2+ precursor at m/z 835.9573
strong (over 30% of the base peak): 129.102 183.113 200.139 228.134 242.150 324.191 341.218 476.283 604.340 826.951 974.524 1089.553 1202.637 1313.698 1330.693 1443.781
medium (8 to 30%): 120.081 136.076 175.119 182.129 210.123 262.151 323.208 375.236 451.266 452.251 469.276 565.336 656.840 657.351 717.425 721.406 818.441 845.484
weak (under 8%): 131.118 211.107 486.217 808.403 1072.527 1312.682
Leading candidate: QVLQLDEQIQTLSR (99%)
PTMs: none
Molecular formula: C71H123N21O25
Calculated monoisotopic mass: 1669.8999 Da
Backbone bonds with an ion: 12 of 13
Source protein: glutamine--fructose-6-phosphate transaminase (isomerizing) (NEMVEDRAFT_v1g175439, A7SXV0)
Protein's organism: Nematostella vectensis
Fragment assignments:
ion	m/z
y1	175.119
a2	200.139
b2-H2O	210.123
b2-NH3	211.107
b2	228.134
int. LQ	242.150
y2	262.151
b3-H2O	323.208
b3-NH3	324.191
b3	341.218
y3	375.236
b4-H2O	451.266
b4-NH3	452.251
b4	469.276
y4	476.283
int. QLDE	486.217
b5-NH3	565.336
y5	604.340
y11-H2O²⁺	656.840
y6	717.425
parent-H2O²⁺	826.951
y7	845.484
y8	974.524
y9-NH3	1072.527
y9	1089.553
y10	1202.637
y11-H2O	1312.682
y11	1330.693
y12	1443.781

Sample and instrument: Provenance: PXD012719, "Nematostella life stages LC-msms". organism=Nematostella vectensis. Enzymatic digestion was performed using trypsin. Data were collected with HCD fragmentation on Q Exactive.